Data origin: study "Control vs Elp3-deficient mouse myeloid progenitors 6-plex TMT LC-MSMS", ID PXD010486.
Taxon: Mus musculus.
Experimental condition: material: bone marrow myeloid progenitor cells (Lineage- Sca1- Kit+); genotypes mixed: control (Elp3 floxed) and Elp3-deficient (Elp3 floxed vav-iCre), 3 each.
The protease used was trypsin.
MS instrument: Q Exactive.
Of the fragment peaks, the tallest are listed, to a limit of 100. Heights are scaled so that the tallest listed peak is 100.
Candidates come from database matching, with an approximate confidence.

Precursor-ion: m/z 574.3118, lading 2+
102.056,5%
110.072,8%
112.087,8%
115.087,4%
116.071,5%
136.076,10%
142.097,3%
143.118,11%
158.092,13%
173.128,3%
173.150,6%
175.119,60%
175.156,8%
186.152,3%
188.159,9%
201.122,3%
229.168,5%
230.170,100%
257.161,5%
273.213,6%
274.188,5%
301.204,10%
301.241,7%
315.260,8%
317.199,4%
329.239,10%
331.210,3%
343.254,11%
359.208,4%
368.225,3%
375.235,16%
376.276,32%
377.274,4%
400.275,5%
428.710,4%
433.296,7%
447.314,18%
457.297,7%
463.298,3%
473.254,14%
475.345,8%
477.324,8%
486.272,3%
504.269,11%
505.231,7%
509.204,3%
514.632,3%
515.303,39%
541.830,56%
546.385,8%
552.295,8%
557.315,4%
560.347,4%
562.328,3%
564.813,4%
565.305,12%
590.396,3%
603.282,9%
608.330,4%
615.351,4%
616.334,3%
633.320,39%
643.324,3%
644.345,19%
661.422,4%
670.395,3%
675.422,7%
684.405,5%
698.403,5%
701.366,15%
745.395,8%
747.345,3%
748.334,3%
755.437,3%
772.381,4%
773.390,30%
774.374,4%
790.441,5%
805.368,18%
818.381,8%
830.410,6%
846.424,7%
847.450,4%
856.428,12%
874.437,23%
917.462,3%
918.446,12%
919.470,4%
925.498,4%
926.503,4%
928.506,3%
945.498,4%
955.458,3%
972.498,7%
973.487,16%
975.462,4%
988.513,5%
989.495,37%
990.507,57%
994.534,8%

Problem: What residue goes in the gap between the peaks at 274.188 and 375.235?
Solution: The gap comes to 101.047. The residue that fits is threonine (T), residue mass 101.048.

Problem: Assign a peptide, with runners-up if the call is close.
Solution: [TMT6plex]-LGDEETVR
Estimated confidence: near certain, 99%

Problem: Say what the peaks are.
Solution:
* 230.17 = whole tag
* 175.12 = y1
* 515.30 = b3
* 633.32 = y5
* 773.39 = b5
* 874.44 = b6
* 644.35 = b4
* 805.37 = y7
* 375.24 = y3
* 158.09 = y1-NH3
* 565.31 = p-H2O++
* 856.43 = b6-H2O
* 343.25 = b1
* 112.09 = R-NH3 immonium
* 745.40 = a5
* 315.26 = a1
* 400.28 = b2
* 257.16 = y2-NH3
* 102.06 = E immonium
* 274.19 = y2
* 486.27 = y4-H2O

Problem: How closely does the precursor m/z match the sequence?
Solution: The mass error is +0.6 ppm, as the calculated m/z is 574.3115.